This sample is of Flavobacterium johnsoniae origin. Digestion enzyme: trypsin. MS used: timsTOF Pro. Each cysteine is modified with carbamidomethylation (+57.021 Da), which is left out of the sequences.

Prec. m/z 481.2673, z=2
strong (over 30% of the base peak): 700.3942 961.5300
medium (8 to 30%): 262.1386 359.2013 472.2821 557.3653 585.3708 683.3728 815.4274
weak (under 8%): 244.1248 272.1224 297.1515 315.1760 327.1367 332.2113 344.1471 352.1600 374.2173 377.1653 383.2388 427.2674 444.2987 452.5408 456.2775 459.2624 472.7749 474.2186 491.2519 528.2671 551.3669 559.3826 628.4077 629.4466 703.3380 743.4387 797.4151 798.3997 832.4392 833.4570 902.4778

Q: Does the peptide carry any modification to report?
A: No, none.

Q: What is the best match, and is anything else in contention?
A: RTTLIDDK
Confidence: 0.99

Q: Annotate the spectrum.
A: 244.1248: y2-H2O | 262.1386: y2 | 359.2013: b3 | 377.1653: y3 | 472.2821: b4 | 585.3708: b5 | 683.3728: b6-NH3 | 700.3942: b6 | 797.4151: b7-H2O | 798.3997: b7-NH3 | 815.4274: b7 | 961.5300: prec

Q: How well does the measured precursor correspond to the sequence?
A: We calculate m/z 481.2693, so the error is -4.1 ppm.

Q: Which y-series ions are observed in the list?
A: y2 and y3.

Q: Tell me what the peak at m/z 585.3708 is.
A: The peak at m/z 585.3708 is the ion b5, which here means the first 5 residues (RTTLI), charge 1+.

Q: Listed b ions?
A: b3, b4, b5, b6 and b7.